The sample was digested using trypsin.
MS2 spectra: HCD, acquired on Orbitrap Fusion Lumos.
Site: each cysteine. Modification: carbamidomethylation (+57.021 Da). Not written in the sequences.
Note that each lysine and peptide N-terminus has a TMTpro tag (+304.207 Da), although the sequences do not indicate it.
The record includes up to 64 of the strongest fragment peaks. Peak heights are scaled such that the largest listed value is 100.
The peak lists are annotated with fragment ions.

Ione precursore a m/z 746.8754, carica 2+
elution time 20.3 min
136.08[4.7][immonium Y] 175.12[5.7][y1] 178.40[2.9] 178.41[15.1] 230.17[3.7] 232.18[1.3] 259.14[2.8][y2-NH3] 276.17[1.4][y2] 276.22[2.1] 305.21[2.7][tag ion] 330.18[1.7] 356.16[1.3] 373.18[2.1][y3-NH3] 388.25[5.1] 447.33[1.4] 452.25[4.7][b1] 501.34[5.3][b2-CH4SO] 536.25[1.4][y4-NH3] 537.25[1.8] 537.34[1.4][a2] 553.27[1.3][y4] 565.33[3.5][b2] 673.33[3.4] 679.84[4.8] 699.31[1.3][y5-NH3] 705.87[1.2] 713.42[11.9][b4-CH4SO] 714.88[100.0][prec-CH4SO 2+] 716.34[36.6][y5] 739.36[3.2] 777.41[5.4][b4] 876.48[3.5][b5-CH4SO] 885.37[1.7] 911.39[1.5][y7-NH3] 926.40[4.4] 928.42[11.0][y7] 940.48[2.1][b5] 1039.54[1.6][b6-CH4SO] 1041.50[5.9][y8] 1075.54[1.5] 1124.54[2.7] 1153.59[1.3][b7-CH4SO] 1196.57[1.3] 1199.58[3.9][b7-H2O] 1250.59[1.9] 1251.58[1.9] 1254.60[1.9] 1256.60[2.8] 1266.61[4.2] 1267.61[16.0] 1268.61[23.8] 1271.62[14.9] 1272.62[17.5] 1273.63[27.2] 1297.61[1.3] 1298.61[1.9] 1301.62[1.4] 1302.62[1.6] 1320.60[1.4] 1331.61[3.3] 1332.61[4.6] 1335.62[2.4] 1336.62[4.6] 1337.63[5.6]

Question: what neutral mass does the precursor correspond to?
A neutral mass of 1491.736 Da follows from (m/z − 1.00728) × 2.

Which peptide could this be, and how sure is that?
  M(ox)LPDYYNTR (almost certain)